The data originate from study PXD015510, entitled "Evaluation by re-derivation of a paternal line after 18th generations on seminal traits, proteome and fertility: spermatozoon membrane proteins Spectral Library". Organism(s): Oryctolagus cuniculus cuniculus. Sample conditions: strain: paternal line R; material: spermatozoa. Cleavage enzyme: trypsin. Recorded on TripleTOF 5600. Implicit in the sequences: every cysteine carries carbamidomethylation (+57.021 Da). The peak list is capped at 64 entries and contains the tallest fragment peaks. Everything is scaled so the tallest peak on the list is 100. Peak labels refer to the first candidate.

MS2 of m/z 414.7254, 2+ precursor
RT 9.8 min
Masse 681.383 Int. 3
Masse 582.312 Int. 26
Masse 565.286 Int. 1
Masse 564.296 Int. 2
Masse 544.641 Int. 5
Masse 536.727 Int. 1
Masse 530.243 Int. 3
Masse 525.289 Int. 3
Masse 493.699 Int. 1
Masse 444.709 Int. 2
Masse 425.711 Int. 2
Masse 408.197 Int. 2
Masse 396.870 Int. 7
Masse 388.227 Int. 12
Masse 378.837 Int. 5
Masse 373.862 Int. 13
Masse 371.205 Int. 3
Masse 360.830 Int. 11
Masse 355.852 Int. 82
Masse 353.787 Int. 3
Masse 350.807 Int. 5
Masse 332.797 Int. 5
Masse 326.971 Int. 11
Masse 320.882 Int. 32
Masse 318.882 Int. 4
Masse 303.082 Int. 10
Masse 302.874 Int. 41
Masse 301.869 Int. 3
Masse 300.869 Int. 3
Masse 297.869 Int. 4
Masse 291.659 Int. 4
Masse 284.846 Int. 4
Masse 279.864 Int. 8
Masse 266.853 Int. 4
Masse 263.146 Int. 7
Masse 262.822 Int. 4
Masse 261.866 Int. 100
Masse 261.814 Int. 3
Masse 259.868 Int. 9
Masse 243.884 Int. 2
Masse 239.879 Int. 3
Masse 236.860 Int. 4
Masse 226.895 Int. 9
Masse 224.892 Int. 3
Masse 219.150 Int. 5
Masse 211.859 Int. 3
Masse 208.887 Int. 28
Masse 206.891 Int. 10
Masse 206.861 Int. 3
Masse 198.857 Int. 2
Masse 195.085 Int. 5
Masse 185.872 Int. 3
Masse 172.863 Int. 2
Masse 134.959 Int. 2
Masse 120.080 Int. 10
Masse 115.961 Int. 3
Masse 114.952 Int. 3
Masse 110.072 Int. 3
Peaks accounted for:
ion	m/z
y4	388.227
y5 +H	525.289
y5 2+	263.146
y6 +G	582.312
y6 2+	291.659
y7 +V	681.383
y4-NH3	371.205
y6-NH3	565.286
a2	219.150
imm H	110.072
imm F	120.080
Proposed sequence: FVGHGGVR
Certainty: very likely
Mods: none
Elemental formula: C37H57N13O9
Calculated monoisotopic mass: 827.4402 Da
Precursor mass error: -4.8 ppm
Intensity explained: 14%
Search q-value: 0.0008
Protein match: Uromodulin (UMOD, A0A5F9CJT7)
Precursor neutral mass: 827.436 Da
Residues whose order the peaks leave open: G5-R8